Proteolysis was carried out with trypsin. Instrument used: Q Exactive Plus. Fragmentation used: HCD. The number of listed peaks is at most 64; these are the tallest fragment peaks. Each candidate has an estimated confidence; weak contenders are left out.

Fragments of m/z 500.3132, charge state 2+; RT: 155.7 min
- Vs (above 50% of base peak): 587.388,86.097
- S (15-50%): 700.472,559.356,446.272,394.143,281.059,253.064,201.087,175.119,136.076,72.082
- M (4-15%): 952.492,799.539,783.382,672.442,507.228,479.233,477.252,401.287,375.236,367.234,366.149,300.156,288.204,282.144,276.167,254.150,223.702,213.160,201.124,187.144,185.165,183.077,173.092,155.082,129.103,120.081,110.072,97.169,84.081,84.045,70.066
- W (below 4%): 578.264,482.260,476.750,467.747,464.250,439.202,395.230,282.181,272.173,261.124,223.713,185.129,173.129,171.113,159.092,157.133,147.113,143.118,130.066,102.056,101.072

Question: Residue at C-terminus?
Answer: R, that is, arginine.

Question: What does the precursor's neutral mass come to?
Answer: 998.612 Da, from (m/z − 1.00728) × 2.

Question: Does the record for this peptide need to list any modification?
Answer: Negative.

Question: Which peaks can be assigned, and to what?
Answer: 175.119 is y1, 288.204 is y2, 401.287 is y3, 587.388 is y5, 700.472 is y6, 799.539 is y7, 201.087 is b2, 300.156 is b3, 183.077 is b2-H2O, 282.144 is b3-H2O, 395.230 is b4-H2O, 482.260 is b5-H2O, 102.056 is a1, 173.092 is a2, 143.118 is internal-AV-CO, 171.113 is internal-AV, 173.129 is internal-LS-CO, 185.165 is internal-VL-CO, 201.124 is internal-LS, 213.160 is internal-VL, 72.082 is immonium V, 84.045 is immonium E-H2O, 86.097 is immonium L/I

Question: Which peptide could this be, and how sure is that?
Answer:
* EAVLSVLIR, probability 99%
Likely also present: C[Nethylmaleimide]PIIAVTR, 2+, precursor 499.28. Ions: 276.167 is y2, 375.236 is y3, 439.202 is b3, 446.272 is y4, 559.356 is y5, 672.442 is y6